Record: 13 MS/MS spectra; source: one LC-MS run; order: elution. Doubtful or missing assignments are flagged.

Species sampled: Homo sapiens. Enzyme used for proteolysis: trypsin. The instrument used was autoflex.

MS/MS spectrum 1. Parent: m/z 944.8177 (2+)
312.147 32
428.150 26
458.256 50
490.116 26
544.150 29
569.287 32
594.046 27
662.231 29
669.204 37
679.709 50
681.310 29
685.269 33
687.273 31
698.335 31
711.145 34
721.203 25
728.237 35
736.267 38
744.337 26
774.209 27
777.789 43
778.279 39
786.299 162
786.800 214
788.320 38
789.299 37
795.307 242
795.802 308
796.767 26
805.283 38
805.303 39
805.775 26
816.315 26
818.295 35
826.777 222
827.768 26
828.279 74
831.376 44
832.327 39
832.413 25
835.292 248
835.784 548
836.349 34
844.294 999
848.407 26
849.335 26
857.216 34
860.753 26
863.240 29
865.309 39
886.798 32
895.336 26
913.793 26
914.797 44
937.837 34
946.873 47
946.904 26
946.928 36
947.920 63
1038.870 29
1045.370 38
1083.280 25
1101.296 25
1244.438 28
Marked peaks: nothing assigned
Best hit: not identified
Observed mass: 1887.621 Da

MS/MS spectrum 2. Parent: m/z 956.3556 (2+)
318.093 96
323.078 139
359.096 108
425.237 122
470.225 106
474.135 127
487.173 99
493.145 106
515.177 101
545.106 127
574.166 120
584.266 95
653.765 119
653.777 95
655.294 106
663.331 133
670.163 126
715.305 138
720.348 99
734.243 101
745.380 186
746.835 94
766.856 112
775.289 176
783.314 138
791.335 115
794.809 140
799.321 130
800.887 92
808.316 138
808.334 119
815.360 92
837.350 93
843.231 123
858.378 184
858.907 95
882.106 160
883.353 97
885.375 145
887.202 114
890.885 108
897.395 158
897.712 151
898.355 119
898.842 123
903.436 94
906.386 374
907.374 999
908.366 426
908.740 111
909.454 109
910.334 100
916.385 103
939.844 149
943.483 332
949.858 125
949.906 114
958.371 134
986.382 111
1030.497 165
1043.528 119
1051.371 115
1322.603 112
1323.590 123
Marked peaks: nothing assigned
Best hit: unassigned
Observed mass: 1910.697 Da

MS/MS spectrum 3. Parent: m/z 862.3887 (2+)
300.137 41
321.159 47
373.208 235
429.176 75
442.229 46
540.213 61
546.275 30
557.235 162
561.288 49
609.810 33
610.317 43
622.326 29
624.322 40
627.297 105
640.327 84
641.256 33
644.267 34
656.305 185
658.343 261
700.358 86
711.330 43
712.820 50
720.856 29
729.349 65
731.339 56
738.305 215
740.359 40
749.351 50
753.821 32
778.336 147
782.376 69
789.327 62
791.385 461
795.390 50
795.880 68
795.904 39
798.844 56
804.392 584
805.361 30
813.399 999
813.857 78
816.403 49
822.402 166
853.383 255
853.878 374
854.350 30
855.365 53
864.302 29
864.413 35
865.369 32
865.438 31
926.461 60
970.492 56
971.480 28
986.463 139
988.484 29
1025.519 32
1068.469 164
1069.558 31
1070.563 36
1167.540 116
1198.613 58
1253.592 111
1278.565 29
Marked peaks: nothing assigned
Best hit: no reliable match
Observed mass: 1722.763 Da

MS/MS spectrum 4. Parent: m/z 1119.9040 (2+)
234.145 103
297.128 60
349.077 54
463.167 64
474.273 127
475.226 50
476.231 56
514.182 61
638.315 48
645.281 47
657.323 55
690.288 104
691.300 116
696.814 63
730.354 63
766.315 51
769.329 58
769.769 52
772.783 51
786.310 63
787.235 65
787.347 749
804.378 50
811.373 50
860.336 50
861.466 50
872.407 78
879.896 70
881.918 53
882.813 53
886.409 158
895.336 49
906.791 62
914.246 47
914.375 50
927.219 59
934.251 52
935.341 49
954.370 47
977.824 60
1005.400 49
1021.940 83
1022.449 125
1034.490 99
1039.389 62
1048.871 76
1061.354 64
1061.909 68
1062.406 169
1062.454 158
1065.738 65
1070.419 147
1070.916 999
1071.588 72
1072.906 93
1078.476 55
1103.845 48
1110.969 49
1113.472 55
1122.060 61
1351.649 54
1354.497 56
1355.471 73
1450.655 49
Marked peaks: nothing assigned
Best hit: no reliable match
Observed mass: 2237.793 Da

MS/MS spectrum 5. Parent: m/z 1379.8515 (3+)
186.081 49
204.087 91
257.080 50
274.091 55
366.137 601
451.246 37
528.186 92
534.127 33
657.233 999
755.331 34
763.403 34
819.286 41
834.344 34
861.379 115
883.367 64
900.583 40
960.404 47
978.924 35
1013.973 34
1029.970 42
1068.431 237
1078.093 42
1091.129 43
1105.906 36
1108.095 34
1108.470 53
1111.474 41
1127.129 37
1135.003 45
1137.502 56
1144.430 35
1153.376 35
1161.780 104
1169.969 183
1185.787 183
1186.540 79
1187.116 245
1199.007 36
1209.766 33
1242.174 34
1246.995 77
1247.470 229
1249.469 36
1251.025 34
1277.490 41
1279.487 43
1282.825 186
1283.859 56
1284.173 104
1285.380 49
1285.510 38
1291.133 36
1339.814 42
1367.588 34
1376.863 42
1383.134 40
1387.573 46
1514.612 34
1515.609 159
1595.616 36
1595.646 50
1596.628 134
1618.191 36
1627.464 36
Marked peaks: nothing assigned
Best hit: no confident match
Observed mass: 4136.533 Da

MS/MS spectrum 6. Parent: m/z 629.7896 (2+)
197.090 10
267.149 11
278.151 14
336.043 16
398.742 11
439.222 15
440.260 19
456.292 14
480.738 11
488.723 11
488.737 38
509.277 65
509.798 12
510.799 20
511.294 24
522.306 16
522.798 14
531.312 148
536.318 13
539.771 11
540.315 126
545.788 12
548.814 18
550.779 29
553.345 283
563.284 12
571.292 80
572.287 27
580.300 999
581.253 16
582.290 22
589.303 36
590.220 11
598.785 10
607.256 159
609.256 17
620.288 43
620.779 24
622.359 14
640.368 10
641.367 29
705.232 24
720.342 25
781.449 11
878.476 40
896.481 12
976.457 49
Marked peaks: nothing assigned
Best hit: unidentified
Observed mass: 1257.565 Da

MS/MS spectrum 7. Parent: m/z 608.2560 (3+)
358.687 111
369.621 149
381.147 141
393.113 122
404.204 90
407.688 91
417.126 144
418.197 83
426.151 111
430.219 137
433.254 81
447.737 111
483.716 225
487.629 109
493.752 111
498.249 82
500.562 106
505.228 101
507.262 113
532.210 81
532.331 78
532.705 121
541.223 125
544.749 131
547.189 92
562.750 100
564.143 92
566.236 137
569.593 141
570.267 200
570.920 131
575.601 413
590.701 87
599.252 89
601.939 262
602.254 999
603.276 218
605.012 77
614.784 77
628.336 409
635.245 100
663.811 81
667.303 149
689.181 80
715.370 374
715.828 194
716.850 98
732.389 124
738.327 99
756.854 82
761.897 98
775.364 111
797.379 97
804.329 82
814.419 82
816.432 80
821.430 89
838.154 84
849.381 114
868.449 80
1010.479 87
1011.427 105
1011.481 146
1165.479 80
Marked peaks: nothing assigned
Best hit: no reliable match
Observed mass: 1821.746 Da

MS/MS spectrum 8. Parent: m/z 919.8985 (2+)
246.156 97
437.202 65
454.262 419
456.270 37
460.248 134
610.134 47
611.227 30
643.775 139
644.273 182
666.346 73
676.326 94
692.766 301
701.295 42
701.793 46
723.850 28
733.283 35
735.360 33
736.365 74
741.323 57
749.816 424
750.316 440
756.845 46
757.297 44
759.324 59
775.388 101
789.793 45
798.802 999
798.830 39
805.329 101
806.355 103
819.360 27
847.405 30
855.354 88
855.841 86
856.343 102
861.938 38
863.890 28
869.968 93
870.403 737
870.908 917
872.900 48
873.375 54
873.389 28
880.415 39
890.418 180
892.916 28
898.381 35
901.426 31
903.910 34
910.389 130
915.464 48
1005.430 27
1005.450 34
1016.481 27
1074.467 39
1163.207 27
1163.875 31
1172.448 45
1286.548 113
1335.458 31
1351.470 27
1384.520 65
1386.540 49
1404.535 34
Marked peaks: nothing assigned
Best hit: unknown
Observed mass: 1837.782 Da

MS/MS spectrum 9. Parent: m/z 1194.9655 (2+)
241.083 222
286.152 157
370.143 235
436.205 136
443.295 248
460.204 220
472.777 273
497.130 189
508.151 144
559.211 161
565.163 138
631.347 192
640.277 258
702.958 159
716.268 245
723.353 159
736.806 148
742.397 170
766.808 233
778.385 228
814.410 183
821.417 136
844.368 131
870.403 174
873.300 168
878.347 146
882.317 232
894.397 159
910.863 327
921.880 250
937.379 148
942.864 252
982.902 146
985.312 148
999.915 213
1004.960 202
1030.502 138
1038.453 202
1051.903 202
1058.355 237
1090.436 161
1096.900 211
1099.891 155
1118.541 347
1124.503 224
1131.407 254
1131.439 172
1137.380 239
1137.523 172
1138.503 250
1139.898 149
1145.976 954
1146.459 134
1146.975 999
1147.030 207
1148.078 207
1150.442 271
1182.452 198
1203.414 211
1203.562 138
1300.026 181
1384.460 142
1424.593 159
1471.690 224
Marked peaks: nothing assigned
Best hit: unidentified
Observed mass: 2387.916 Da

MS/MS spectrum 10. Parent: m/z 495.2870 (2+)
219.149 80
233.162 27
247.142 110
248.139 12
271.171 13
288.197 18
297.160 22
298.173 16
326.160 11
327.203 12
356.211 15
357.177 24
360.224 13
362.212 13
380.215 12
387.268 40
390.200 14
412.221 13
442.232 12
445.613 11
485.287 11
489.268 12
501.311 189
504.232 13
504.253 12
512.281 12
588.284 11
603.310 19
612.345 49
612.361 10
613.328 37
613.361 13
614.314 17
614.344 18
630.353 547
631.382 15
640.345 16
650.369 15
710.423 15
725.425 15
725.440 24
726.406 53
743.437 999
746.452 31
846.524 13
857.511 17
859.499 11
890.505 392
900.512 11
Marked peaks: 387.27 (y3), 501.31 (y4), 630.35 (y5), 743.44 (y6), 890.51 (y7), 247.14 (b2), 360.22 (b3), 489.27 (b4), 603.31 (b5), 612.35 (y5-H2O), 613.33 (y5-NH3), 725.43 (y6-H2O), 726.41 (y6-NH3), 219.15 (a2), 327.20 (internal-NVI), 357.18 (internal-LEN), 390.20 (internal-FLE)
Best hit: VFLENVIR
Confidence in the match: high
Calculated monoisotopic mass: 988.5706 Da
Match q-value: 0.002
Observed mass: 988.559 Da
Order not fixed by the main ion series: V6-R8

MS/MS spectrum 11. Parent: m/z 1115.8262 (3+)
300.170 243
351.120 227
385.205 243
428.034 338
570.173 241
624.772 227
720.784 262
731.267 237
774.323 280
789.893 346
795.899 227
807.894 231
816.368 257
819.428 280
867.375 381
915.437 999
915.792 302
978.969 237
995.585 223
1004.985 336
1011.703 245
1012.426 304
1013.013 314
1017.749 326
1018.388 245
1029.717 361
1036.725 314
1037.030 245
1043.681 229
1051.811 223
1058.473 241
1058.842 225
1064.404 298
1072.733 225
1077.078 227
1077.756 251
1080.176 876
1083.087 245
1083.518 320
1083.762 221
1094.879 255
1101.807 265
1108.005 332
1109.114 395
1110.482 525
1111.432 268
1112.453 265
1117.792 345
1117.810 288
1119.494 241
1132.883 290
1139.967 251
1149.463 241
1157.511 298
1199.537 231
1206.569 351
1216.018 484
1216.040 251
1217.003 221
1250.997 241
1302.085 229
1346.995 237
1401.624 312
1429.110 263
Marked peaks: nothing assigned
Best hit: no confident match
Observed mass: 3344.457 Da

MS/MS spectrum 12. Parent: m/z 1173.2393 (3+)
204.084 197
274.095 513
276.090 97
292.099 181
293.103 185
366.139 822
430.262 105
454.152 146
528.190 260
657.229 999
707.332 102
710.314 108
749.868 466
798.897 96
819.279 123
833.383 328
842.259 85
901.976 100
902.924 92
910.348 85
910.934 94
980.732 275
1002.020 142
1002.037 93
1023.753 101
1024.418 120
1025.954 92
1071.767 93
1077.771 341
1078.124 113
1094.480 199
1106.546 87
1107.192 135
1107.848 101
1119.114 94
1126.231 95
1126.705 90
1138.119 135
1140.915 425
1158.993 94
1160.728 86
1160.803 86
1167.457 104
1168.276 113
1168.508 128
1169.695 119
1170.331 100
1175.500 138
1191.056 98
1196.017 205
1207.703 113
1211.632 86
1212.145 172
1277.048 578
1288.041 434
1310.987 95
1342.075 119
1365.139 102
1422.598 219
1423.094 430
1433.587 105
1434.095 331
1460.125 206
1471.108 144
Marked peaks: nothing assigned
Best hit: unidentified
Observed mass: 3516.696 Da

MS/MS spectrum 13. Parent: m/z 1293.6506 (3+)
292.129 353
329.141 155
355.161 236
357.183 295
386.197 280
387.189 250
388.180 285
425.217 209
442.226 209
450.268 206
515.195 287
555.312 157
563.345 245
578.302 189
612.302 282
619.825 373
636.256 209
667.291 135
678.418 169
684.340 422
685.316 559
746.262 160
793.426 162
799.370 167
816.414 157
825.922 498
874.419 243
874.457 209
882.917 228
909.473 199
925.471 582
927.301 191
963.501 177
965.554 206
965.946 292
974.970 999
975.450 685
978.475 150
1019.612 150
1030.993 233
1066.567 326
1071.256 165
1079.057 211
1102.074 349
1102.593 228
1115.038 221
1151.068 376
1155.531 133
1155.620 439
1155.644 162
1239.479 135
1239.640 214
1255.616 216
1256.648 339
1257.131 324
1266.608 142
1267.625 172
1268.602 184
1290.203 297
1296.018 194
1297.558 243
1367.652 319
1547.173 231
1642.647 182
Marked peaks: nothing assigned
Best hit: none found
Observed mass: 3877.930 Da